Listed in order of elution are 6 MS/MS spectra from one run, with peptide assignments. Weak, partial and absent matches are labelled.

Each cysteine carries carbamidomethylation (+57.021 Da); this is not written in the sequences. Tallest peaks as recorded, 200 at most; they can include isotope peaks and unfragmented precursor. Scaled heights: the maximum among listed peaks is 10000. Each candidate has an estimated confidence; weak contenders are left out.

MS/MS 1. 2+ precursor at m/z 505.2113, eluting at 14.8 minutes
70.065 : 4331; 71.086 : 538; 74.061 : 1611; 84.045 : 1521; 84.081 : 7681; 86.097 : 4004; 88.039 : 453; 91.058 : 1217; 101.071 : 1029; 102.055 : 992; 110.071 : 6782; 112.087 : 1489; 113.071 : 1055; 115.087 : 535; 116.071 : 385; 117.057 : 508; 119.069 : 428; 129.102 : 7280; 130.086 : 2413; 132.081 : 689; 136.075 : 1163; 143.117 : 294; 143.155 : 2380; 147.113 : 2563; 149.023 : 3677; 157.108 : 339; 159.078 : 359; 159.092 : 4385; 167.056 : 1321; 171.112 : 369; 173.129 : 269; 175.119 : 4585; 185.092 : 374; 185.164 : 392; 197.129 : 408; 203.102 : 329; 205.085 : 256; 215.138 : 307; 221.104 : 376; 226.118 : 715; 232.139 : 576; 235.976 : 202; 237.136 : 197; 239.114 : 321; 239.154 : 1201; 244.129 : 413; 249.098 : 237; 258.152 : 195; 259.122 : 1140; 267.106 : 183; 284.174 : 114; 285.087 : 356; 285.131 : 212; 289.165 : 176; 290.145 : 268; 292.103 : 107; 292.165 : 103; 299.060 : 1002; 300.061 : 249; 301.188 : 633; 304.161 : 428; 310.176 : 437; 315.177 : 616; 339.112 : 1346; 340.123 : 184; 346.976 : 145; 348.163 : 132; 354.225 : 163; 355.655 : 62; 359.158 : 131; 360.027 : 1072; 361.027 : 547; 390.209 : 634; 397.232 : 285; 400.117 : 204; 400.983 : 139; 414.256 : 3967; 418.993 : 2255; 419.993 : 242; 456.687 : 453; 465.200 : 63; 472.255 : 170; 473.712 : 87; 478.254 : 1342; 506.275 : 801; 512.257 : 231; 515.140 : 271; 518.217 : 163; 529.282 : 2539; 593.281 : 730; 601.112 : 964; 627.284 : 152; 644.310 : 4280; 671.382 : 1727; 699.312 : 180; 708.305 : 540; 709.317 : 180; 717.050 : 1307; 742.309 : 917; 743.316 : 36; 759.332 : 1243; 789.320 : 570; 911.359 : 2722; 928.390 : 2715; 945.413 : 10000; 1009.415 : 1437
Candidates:
1. WDDDM[Oxidation]RR (less likely)
Observed mass: 1008.408 Da
Peaks accounted for: y1 = 175.119 | imm(W) = 159.092 | y5-CH4SO = 644.310 | y3-CH4SO = 414.256 | y4-CH4SO = 529.282 | imm(R-NH3) = 112.087 | prec = 1009.415 | y3 = 478.254 | y4 = 593.281 | y5 = 708.305 | imm(D) = 88.039 | y1-H2O = 157.108

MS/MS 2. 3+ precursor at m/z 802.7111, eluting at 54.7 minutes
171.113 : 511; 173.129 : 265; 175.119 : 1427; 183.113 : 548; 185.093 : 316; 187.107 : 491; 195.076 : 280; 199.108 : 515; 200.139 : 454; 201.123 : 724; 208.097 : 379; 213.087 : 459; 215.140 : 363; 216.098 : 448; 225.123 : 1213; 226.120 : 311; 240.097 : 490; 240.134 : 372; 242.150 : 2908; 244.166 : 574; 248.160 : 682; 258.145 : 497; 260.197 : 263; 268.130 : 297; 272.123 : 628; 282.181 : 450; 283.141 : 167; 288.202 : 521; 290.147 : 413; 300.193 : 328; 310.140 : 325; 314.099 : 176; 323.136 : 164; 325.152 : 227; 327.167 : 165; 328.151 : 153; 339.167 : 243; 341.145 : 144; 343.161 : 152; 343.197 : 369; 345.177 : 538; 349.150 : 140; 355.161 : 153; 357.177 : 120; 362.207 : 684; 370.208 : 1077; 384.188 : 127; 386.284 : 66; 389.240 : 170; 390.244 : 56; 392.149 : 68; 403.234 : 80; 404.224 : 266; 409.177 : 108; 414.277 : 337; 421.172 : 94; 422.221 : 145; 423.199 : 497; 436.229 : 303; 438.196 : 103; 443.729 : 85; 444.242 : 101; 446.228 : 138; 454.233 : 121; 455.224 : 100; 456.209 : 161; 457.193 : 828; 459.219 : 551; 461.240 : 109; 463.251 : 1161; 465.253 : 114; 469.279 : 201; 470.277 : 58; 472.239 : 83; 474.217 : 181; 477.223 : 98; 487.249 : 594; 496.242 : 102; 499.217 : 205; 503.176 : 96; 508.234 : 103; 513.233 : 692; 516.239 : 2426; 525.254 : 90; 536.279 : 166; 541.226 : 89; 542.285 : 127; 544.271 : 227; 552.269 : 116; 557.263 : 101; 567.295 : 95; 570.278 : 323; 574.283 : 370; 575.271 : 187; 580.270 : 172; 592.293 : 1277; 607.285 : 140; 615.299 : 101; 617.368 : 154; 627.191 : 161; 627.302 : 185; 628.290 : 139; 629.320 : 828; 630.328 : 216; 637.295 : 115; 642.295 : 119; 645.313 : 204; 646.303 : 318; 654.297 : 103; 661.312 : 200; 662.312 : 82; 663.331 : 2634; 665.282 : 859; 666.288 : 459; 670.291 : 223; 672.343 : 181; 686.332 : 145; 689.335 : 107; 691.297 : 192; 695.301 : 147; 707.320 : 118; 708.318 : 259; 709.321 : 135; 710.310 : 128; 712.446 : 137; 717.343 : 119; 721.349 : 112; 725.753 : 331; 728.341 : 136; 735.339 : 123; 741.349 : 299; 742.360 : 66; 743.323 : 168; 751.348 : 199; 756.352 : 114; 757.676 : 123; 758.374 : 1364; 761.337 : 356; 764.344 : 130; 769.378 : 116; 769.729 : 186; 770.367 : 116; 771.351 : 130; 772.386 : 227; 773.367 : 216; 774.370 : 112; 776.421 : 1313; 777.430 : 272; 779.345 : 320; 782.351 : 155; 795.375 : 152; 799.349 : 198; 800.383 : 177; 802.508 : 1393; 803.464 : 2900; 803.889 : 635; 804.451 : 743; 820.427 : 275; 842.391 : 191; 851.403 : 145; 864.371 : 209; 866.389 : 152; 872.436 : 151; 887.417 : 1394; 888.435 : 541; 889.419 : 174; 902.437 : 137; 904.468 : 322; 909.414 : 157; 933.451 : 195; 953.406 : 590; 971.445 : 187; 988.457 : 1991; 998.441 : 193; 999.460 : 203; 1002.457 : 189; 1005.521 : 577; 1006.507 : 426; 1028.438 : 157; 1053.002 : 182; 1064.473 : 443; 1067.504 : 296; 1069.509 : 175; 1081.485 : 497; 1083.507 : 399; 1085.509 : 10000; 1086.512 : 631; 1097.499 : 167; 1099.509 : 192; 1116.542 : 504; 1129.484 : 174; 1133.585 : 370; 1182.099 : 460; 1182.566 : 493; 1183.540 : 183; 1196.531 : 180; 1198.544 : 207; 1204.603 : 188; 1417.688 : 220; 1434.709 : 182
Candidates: unassigned
Observed mass: 2405.111 Da

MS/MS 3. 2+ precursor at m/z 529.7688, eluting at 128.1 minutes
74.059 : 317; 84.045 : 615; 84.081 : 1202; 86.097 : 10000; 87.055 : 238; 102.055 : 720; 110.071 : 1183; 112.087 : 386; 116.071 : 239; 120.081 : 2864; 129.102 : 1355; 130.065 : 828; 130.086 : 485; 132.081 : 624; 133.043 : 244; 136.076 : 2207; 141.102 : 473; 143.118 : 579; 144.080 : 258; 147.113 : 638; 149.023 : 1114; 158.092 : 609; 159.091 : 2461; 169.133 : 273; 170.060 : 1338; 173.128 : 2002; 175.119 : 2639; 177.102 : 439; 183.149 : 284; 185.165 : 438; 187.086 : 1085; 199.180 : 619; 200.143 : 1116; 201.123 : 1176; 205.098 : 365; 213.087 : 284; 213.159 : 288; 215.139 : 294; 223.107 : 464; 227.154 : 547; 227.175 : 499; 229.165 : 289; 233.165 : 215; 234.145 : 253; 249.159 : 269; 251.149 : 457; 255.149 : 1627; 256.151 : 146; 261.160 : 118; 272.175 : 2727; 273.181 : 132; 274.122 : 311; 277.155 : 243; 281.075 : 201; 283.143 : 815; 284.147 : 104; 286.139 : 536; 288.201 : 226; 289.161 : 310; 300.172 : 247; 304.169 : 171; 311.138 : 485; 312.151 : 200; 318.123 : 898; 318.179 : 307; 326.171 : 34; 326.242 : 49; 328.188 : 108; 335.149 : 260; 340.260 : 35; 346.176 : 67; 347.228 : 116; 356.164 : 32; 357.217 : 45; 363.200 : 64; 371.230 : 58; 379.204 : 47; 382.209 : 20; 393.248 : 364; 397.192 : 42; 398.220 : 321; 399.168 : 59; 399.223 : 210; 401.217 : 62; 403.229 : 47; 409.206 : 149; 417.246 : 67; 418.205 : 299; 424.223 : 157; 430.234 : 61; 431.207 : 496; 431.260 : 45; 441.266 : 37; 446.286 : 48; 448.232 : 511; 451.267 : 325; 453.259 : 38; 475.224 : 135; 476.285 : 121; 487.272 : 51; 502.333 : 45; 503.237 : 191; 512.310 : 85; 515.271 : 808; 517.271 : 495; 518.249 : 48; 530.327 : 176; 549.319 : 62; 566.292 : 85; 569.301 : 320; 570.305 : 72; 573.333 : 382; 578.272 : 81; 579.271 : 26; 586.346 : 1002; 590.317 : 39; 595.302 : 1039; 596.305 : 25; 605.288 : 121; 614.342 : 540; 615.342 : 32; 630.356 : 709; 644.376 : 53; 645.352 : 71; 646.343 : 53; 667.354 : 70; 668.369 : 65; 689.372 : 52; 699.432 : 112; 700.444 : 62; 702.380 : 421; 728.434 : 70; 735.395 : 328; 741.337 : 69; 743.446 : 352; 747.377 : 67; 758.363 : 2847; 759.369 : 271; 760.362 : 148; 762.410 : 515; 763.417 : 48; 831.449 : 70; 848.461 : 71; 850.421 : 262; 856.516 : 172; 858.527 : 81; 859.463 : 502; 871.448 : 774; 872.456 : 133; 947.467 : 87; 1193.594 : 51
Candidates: unidentified
Observed mass: 1057.523 Da

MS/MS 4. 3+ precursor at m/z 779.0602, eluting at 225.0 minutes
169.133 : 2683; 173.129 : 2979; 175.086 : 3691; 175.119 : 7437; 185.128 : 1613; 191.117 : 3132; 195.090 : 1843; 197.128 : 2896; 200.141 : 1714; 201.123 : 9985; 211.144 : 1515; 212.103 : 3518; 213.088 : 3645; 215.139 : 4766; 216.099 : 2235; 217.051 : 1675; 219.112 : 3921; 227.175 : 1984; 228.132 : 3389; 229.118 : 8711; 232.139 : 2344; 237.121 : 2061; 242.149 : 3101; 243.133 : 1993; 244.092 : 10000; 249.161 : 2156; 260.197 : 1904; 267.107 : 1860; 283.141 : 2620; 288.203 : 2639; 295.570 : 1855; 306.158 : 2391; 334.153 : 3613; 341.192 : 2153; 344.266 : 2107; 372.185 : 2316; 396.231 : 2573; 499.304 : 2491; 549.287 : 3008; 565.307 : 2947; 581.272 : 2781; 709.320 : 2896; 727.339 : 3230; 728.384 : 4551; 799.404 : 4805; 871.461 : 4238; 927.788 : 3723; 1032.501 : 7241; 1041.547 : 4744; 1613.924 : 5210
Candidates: no confident match
Observed mass: 2334.159 Da

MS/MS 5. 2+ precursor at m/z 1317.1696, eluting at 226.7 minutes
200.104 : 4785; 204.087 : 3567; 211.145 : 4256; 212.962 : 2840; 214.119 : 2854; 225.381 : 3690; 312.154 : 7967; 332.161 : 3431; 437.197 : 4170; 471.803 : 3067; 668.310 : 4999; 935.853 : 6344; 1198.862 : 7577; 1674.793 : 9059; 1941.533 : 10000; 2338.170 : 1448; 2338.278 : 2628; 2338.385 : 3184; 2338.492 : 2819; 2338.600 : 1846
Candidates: unidentified
Observed mass: 2632.325 Da

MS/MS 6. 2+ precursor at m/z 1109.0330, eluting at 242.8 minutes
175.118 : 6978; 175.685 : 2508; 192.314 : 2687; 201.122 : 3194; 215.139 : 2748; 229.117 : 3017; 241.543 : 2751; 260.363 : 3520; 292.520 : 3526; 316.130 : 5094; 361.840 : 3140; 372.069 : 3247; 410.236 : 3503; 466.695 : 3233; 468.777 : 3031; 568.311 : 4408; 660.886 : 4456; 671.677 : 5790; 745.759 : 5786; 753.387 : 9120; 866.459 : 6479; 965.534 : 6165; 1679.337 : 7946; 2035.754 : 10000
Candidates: no confident match
Observed mass: 2216.051 Da

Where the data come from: Taxon: Schistosoma mansoni. Experimental condition: material: male posterior third (back end); time: adult, 45 days after mouse infection; sex: male. Digested with trypsin.